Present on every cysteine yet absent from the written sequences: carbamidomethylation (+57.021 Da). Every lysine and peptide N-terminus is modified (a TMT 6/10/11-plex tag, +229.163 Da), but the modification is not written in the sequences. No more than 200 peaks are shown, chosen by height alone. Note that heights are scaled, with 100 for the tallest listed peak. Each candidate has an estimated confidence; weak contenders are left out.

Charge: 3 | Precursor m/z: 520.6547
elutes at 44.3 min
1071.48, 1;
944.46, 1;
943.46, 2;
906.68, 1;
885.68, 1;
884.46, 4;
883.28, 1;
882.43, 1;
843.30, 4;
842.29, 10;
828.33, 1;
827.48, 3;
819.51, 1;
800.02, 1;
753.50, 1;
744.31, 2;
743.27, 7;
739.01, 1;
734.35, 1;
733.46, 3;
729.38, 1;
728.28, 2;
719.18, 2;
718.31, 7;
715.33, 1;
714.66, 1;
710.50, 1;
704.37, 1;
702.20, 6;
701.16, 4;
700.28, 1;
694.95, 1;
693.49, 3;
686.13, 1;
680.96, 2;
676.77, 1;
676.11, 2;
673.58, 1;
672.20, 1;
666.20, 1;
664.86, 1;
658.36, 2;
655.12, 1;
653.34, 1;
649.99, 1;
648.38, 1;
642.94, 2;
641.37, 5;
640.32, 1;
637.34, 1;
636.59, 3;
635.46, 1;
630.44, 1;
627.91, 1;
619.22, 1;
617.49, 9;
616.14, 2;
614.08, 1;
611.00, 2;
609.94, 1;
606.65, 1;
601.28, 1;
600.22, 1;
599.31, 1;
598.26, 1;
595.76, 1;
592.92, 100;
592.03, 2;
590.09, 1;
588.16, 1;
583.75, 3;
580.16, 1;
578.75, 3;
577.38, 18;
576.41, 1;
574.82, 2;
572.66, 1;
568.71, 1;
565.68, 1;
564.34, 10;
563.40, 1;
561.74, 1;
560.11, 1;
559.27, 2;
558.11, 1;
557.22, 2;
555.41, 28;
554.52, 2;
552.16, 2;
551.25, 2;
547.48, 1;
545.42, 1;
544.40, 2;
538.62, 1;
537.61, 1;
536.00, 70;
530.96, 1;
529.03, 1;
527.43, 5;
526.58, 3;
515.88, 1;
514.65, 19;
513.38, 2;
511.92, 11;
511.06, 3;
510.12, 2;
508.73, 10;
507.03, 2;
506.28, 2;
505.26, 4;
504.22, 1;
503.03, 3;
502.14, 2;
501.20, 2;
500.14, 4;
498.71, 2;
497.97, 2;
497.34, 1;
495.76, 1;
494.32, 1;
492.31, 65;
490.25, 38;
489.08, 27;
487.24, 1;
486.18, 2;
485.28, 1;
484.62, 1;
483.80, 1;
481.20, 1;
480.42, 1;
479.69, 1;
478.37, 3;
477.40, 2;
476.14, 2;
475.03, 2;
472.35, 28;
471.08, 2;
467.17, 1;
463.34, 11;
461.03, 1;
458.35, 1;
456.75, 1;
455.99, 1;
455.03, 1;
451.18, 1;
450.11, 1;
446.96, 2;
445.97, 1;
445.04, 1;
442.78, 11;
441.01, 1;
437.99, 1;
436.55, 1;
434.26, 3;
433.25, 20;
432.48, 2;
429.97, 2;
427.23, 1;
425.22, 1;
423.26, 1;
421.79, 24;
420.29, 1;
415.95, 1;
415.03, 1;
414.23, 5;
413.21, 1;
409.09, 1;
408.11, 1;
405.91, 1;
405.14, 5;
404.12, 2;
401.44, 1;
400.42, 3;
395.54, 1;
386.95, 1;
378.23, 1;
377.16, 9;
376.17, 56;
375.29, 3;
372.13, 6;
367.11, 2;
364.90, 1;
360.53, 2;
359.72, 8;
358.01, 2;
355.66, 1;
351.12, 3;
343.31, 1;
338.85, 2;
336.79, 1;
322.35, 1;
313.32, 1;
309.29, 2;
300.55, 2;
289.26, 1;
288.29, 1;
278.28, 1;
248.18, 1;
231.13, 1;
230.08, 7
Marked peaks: y1 = 376.17 | y2 = 433.25 | y3 = 490.25 | y4 = 577.38 | y6 = 733.46 | b3 = 513.38 | b4 = 641.37 | b6 = 827.48 | b7 = 884.46 | b7++ = 442.78 | b8++ = 492.31 | b9++ = 536.00 | b10++ = 564.34 | b11++ = 592.92 | y3-H2O = 472.35 | y4-H2O = 559.27 | b10-H2O++ = 555.41 | parent-H2O+++ = 514.65 | y1 13C = 377.16 | y2 13C = 434.26 | y4-H2O 13C = 560.11 | y6 13C = 734.35 | b6 13C = 828.33
Best hit: AIVQSVGVSGGK [99%]
PTMs: only the fixed ones
Mass error: -1.6 ppm
Cleavages seen: 8 of 11
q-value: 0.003
Source protein: Apoptosis-inducing factor 1, mitochondrial (AIFM1, A0A0B8RTX7)
Peptide ends: one end was not made by the enzyme

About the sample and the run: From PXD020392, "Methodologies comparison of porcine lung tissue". organism=Sus scrofa domesticus. Lung proteins extracted by boiling in SDS/NP-40 lysis buffer, BCA and in-gel quantitation, TMT 11-plex labelling, peptide fractionation, Orbitrap LC-MS with MS2, SPS-MS3 or RTS-MS3 acquisition. Sample conditions: material: lung tissue; tmt mix: control and hydrogen sulfide inhalation lung samples; fraction: fraction 4. Proteolysis was carried out with trypsin. For these measurements the instrument was Orbitrap Fusion Lumos and fragmentation was done by CID. Expect fragment mass errors of up to 0.5 m/z.